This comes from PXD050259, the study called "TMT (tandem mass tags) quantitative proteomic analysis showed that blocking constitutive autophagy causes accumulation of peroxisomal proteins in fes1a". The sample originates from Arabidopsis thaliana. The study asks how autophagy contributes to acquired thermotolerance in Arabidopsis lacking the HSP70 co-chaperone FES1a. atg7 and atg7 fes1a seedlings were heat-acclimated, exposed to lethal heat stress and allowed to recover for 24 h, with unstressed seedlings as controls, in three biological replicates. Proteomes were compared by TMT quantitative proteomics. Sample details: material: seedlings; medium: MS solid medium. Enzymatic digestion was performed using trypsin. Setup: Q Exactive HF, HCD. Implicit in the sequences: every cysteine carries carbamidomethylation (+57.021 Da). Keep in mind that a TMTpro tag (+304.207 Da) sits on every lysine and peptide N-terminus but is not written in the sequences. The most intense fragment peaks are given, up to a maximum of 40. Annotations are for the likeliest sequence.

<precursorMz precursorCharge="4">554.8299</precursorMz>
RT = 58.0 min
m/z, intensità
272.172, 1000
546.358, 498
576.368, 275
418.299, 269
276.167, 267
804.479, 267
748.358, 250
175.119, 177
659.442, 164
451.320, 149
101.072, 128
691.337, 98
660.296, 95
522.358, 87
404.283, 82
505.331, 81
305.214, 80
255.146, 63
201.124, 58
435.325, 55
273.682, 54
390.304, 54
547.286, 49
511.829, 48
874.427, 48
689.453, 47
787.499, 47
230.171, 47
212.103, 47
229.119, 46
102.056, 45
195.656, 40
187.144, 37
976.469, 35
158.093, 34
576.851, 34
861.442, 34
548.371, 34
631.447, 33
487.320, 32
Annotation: {"y1": 451.320, "y2": 522.358, "b4(2+)": 511.829, "y2-17": 505.331, "immonium E": 102.056, "intact tag": 305.214}
Rank 1: GDLKEVSEEVAK (probable)
Modified residues: only the fixed ones | Monoisotopic mass: 2215.2881 Da | Mass error: +1.1 ppm | Explained intensity: 10% | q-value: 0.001 | Neutral mass: 2215.290 Da | Order not shown by the fragments: G1-K4, E5-V10